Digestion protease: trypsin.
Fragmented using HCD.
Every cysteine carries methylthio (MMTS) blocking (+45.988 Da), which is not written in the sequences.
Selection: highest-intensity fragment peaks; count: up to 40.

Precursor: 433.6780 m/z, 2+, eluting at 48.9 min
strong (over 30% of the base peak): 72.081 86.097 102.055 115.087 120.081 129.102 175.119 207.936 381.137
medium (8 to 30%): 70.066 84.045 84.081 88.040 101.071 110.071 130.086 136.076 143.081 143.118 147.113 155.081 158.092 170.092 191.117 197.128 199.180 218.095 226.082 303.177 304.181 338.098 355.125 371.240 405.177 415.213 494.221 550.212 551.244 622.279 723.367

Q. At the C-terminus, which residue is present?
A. R (arginine).

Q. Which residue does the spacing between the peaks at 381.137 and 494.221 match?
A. Delta = 113.084; match: leucine or isoleucine (L/I) (residue mass 113.084).

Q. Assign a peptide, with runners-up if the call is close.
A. ENEIGCR
ID confidence: strong
Could also be: none close

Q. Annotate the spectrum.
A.
84.045 → immonium E-H2O
86.097 → immonium L/I
102.055 → a1
158.092 → y1-NH3
175.119 → y1
226.082 → b2-H2O
355.125 → b3-H2O
381.137 → y3
494.221 → y4

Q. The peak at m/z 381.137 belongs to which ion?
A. Assignment for m/z 381.137: y3, i.e. the last 3 residues (GCR), charge 1+.

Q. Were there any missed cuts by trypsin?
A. None.

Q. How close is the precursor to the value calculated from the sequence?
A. Calc. m/z 433.6784, error -0.9 ppm.